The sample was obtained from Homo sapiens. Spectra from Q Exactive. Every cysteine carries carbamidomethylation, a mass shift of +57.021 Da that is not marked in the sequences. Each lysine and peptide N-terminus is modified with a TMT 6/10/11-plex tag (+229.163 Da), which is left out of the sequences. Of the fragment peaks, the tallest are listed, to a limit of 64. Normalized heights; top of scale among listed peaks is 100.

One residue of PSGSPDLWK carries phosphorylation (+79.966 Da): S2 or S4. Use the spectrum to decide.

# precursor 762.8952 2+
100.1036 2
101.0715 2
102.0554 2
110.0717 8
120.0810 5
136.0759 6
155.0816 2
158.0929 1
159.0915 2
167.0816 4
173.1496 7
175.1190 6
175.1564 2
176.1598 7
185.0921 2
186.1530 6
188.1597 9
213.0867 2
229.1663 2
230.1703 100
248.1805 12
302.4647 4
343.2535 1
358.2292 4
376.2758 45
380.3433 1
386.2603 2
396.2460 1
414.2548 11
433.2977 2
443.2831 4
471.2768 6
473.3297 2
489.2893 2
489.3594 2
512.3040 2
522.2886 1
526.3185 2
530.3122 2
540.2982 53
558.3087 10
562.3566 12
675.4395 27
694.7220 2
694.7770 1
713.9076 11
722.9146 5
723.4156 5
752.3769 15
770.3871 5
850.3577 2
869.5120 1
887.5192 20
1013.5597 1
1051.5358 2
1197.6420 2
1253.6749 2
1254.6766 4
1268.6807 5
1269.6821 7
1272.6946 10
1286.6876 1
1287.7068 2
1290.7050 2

Site = S4; peptide = PSGS[+79.9663]PDLWK. Supporting ion data: b2 at 414.2548 and b3 at 471.2768. Fit: S4, not S2.

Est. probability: 99%
Explained peaks: 376.2758 (y1), 562.3566 (y2), 675.4395 (y3), 887.5192 (y5), 414.2548 (b2), 471.2768 (b3), 850.3577 (b6), 869.5120 (y5-18), 1013.5597 (y7-98), 396.2460 (b2-18), 540.2982 (b4-98), 752.3769 (b6-98), 1051.5358 (b8-98), 386.2603 (a2), 443.2831 (a3), 713.9076 (precursor-98^2), 185.0921 (int PD-28), 213.0867 (int PD), 159.0915 (imm(W)), 230.1703 (cleaved tag)